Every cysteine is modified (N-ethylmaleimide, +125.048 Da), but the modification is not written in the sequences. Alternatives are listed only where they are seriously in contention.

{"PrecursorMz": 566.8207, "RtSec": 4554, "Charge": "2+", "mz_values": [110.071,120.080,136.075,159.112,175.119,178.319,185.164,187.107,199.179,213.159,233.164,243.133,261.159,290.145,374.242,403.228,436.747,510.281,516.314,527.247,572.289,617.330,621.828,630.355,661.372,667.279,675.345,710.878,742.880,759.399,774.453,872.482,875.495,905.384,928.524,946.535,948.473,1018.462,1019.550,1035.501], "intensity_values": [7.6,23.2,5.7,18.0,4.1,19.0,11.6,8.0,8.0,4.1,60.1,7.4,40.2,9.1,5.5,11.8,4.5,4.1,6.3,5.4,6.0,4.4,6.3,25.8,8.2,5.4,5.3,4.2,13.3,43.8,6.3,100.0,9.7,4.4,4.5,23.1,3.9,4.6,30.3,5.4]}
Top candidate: IFLENIIRD 99%
Modifications: none
Molecular formula: C52H85N13O15
Precursor mass error: -1.7 ppm
Share of listed intensity explained: 65%
Cleavages seen: 7 of 8
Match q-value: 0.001
Order not fixed by the main ion series: R8-D9
Peak annotations: y2 at 290.145 | y3 at 403.228 | y4 at 516.314 | y5 at 630.355 | y6 at 759.399 | y7 at 872.482 | y7^2 at 436.747 | y8 at 1019.550 | y8^2 at 510.281 | b2 at 261.159 | b3 at 374.242 | b5 at 617.330 | a2 at 233.164 | int. LE at 243.133 | imm F at 120.080

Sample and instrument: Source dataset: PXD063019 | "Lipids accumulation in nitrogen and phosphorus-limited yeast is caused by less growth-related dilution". Species listed for the study: Yarrowia lipolytica and Rhodotorula toruloides. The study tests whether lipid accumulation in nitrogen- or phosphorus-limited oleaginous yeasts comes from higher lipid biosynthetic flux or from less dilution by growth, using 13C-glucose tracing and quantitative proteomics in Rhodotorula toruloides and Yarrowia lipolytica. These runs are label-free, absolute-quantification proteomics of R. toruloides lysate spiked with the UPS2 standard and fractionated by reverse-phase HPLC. Sample details: strain: IFO0880; material: cells; method: label-free data-dependent acquisition, Orbitrap Fusion Lumos. The proteins were cleaved with trypsin. Acquired with HCD fragmentation.